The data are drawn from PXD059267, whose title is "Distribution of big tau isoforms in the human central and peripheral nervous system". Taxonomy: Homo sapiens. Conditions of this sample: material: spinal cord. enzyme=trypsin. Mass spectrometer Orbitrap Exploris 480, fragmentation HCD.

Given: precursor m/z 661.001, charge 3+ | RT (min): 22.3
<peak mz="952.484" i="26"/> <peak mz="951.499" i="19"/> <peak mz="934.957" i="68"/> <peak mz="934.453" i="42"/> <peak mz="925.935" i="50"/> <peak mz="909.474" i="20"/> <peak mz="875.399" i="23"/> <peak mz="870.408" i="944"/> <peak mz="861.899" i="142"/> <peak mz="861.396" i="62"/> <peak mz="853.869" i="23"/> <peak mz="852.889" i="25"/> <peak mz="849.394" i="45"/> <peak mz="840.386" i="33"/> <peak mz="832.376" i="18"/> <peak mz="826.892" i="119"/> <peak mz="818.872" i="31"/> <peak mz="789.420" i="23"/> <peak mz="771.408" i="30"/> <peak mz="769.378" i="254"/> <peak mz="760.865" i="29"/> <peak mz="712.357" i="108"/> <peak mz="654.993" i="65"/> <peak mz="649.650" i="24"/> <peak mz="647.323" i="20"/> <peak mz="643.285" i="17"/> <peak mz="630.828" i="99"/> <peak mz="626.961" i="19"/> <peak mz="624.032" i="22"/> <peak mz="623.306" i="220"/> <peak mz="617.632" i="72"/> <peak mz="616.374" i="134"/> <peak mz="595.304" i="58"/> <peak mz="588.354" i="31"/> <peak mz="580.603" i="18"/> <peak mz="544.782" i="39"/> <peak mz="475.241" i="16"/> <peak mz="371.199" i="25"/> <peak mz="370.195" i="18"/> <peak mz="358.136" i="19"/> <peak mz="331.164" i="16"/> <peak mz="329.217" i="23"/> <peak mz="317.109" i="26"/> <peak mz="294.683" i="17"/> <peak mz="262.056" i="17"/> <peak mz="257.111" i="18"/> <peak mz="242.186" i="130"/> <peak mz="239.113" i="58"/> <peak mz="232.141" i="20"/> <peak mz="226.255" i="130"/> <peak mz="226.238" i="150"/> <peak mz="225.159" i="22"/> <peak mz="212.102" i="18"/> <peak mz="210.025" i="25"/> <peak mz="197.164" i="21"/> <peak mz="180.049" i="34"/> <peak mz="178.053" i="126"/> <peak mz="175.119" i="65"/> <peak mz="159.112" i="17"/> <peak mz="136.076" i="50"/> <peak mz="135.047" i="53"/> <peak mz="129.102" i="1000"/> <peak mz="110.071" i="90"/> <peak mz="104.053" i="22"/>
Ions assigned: 110.071 = imm(H), 136.076 = imm(Y), 175.119 = y1, 225.159 = b2-NH3, 232.141 = y2, 239.113 = TH internal, 242.186 = b2, 329.217 = b3, 623.306 = b11-H2O++, 654.993 = prec-H2O+++, 760.865 = y13-H2O++, 771.408 = y7-H2O, 789.420 = y7, 826.892 = y14++, 861.396 = y15-H2O++, 861.899 = y15-NH3++, 870.408 = y15++, 925.935 = y16-NH3++, 934.453 = y16++, 934.957 = y16++ iso1, 952.484 = y8
Interpretation: LKSNNYATHYAESVK(carb)GR (30%)